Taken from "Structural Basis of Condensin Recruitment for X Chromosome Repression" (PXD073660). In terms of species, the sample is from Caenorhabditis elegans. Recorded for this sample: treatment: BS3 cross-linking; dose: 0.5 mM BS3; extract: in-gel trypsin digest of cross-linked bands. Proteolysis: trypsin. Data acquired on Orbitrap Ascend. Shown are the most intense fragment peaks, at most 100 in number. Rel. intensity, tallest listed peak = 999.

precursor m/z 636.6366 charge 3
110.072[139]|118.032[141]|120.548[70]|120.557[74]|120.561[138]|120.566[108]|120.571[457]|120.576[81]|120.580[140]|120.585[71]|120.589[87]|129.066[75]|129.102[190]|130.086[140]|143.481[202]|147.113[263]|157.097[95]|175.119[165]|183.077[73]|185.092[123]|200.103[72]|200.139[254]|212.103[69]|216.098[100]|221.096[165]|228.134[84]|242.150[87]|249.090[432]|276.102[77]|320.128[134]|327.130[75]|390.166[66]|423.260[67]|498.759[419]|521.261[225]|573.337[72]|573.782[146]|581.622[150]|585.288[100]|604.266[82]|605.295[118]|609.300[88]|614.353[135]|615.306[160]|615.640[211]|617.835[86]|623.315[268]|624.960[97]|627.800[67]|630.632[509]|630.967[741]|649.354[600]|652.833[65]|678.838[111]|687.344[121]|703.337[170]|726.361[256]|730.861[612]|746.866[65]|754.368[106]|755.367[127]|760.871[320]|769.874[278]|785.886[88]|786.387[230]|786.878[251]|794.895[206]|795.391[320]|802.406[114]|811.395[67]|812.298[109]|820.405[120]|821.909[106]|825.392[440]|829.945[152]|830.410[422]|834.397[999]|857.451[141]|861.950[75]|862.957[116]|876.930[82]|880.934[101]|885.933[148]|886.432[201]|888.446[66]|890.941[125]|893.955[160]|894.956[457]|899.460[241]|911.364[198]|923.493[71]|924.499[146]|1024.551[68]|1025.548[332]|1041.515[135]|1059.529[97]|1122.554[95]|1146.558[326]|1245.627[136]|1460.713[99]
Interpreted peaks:
| m/z | ion |
|---|---|
| 110.072 | imm. H |
| 129.102 | y1-H2O |
| 130.086 | y1-NH3 |
| 147.113 | y1 |
| 185.092 | b2-CH4SO |
| 221.096 | a2 |
| 249.090 | b2 |
| 320.128 | b3 |
| 390.166 | PEY internal |
| 423.260 | y3 |
| 521.261 | y8-H2O++ |
| 573.782 | y9++ |
| 615.306 | precursor-CH4SO+++ |
| 615.640 | precursor-CH4SO+++ isotope |
| 623.315 | y10++ |
| 630.632 | precursor-H2O+++ |
| 630.967 | precursor-NH3+++ |
| 649.354 | y5 |
| 678.838 | y11-NH3++ |
| 687.344 | y11++ |
| 730.861 | y12++ |
| 785.886 | y13-H2O++ |
| 794.895 | y13++ |
| 795.391 | y13++ isotope |
| 830.410 | y14++ |
| 857.451 | y7 |
| 880.934 | y15++ |
| 1041.515 | y8-H2O |
| 1059.529 | y8 |
| 1146.558 | y9 |
| 1245.627 | y10 |
| 1460.713 | y12 |
What it could be:
- M(+15.99)TAQSQVSW(+15.99)AHPEYIK (more likely than not)
Neutral mass: 1906.888 Da